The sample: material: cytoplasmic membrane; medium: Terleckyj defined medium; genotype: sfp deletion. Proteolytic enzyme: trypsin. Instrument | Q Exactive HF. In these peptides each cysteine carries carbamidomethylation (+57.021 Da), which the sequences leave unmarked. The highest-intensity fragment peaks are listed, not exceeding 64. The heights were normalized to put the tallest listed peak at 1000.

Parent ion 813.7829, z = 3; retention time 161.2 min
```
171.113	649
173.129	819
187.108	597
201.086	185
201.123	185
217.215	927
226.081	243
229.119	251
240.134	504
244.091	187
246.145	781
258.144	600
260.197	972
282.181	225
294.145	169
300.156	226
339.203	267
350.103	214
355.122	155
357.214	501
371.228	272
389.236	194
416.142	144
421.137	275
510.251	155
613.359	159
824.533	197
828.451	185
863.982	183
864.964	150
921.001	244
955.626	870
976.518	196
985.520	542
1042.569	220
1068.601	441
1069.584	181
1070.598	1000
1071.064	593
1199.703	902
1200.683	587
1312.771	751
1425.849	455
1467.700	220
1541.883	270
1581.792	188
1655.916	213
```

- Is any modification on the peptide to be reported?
  No.

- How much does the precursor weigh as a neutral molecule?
  First m/z − 1.00728, then × 3: 2438.327 Da.

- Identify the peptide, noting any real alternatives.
  1) VSIGLENADDLIEDLRLALEKI | 99%

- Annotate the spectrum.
  260.197 y2+; 389.236 y3+; 955.626 y8+; 1199.703 y10+; 1312.771 y11+; 1425.849 y12+; 1655.916 y14+; 828.451 y14++; 863.982 y15++; 921.001 y16++; 985.520 y17++; 1070.598 y19++; 187.108 b2+; 357.214 b4+; 371.228 y3-H2O+; 824.533 y7-H2O+; 976.518 y17-H2O++; 282.181 b3-H2O+; 339.203 b4-H2O+; 1467.700 b14-NH3+; 171.113 IG internal; 173.129 SI-CO internal; 201.123 SI internal; 226.081 EN-H2O internal; 229.119 DL internal; 240.134 EK-H2O internal; 244.091 EN internal; 258.144 EK internal; 300.156 GLE internal; 416.142 NADD internal

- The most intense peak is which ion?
  You are looking at y19++ at m/z 1070.598, which corresponds to the last 19 residues (GLENADDLIEDLRLALEKI), charge 2+.

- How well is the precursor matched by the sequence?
  Error 0.0 ppm vs. calculated m/z 813.7829.

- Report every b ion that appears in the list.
  b2 and b4.